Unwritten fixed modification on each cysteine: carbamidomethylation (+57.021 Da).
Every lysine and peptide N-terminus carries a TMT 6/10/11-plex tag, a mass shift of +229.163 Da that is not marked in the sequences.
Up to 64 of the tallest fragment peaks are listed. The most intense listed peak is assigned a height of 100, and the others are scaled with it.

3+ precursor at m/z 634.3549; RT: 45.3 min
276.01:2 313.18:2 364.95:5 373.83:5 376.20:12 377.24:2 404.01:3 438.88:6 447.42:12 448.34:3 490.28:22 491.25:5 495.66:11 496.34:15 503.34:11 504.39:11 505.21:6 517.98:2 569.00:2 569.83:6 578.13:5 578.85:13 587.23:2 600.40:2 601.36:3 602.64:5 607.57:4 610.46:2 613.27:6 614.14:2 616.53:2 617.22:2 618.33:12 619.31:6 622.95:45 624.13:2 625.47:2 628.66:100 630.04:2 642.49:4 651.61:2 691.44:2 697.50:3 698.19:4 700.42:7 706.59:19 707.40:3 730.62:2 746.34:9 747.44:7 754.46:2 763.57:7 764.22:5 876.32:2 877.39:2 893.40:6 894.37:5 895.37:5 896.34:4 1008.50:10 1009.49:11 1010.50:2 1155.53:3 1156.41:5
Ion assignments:
376.20: y1
490.28: y2
618.33: y3
746.34: y4
893.40: y5
447.42: y5 2+
503.34: b3
895.37: b7
1008.50: b8
1155.53: b9
706.59: b11 2+
601.36: y3-NH3
877.39: b7-H2O
495.66: b8-H2O 2+ or y6-NH3 2+
628.66: precursor-H2O 3+
377.24: y1 isotope
491.25: y2 isotope
619.31: y3 isotope
896.34: b7 isotope
Proposed sequence: VSSPPPTIM[+15.9949]QQNK, firm
PTMs: oxidation on M9
Explained intensity: 52%
Backbone bonds with an ion: 7 of 12
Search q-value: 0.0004
Protein's organism: Homo sapiens

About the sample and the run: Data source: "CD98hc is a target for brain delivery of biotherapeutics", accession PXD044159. Biological source: Homo sapiens. The digest was prepared with trypsin. The instrument was Orbitrap Fusion, and the fragmentation method was CID. Fragment masses are of low resolution, good to about 0.5 m/z.